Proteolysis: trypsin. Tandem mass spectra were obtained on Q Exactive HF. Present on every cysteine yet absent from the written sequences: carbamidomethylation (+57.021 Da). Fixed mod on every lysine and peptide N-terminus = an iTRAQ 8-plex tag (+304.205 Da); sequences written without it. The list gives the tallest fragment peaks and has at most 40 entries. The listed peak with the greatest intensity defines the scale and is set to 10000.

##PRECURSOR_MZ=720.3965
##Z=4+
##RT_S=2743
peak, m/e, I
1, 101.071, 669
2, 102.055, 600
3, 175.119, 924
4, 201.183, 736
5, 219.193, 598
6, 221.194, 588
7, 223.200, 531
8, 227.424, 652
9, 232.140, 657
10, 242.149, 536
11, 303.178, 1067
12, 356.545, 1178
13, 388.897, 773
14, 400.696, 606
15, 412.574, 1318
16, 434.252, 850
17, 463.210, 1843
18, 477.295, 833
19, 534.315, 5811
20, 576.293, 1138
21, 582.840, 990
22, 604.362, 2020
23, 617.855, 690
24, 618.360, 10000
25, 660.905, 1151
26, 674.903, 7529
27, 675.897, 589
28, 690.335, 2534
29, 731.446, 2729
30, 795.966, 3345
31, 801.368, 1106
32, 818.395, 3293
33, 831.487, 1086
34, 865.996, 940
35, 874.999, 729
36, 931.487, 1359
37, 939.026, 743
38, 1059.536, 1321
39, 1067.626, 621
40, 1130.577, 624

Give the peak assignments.
175.119: y1; 232.140: y2; 303.178: y3; 463.210: y4; 576.293: y5; 690.335: y6; 818.395: y7; 931.487: y8; 1059.536: y10; 1130.577: y11; 434.252: b1; 477.295: b3++; 1067.626: b4; 534.315: b4++; 582.840: b5++; 618.360: b6++; 674.903: b7++; 731.446: b8++; 795.966: b9++; 831.487: b10++; 874.999: b11++; 939.026: b13++; 801.368: y7-NH3; 865.996: b11-H2O++; 242.149: int(IQ); 101.071: imm(Q); 102.055: imm(E)

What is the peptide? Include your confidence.
ESKNPAILEASAGAIQNLCAGR - near certain, 99%

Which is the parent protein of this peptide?
Catenin delta 1 (A0A8C2PD88), residues 666 to 687 (not unique: other genes encoding it, 7).